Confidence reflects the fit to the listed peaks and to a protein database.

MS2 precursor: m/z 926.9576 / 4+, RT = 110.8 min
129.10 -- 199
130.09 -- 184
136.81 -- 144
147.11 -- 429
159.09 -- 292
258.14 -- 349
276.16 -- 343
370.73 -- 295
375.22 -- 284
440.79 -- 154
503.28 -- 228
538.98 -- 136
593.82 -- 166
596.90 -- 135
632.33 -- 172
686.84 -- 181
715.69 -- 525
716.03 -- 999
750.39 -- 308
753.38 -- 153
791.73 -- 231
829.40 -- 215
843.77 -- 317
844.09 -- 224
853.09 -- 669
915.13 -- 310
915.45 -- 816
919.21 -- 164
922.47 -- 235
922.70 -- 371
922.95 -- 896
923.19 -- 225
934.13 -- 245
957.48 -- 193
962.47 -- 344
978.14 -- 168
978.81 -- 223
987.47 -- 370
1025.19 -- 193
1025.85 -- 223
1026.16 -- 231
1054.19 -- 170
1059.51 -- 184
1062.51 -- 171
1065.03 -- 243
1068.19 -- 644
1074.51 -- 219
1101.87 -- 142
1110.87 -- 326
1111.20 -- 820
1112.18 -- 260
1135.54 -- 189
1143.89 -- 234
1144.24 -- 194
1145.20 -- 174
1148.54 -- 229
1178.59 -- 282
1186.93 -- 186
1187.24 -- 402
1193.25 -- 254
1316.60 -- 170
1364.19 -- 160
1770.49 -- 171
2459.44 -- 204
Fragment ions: 147.11 (y1 +K) | 276.16 (y2 +E) | 375.22 (y3 +V) | 503.28 (y4 +Q) | 632.33 (y5 +E) | 962.47 (y8 +GC(cam)L) | 1148.54 (y9 +W) | 370.73 (b6^2+) | 593.82 (b10^2+) | 750.39 (b13^2+ +PSE) | 922.47 (b16^2+ +GRM) | 715.69 (b19^3+ +VSD) | 753.38 (b20^3+ +I) | 829.40 (b22^3+ +NN) | 853.09 (b23^3+ +A) | 915.13 (b24^3+ +W) | 934.13 (b25^3+ +G) | 987.47 (b26^3+ +C(cam)) | 1025.19 (b27^3+ +L) | 1068.19 (b28^3+ +E) | 1110.87 (b29^3+ +Q) | 1143.89 (b30^3+ +V) | 1186.93 (b31^3+ +E) | 129.10 (y1-H2O) | 130.09 (y1-NH3) | 258.14 (y2-H2O) | 1316.60 (y11-NH3) | 922.70 (precursor-NH3^4+) | 159.09 (imm. W) | 716.03 (b19^3+ iso1) | 922.95 (precursor-NH3^4+ iso1) | 1111.20 (b29^3+ iso1)
Peptide: LRLSNRPAFMPSEGRMVSDINNAWGC(cam)LEQVEK (confidence 99%)
Error: -0.2 ppm
Intensity explained: 61%
Backbone bonds with an ion: 16 of 31
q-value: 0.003
Precursor neutral mass: 3703.801 Da
Order not fixed by the main ion series: L1-R6, P7-M10, P11-E13, G14-M16, V17-D19

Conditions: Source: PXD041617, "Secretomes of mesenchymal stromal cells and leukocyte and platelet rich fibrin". The sample was taken from Homo sapiens. The study compares the secreted proteome of human bone marrow mesenchymal stromal cells with that of leukocyte- and platelet-rich fibrin, an established growth-factor therapy, in the context of wound healing and regeneration. Conditioned media from three donors per group were analysed by label-free quantitative proteomics, with an additional pooled sample per group. Conditions of this sample: material: L-PRF conditioned medium; extract: conditioned medium, 3 kDa ultrafiltration. The protein sample was treated with trypsin for digestion. Which instrument and fragmentation? LTQ Orbitrap Elite and HCD.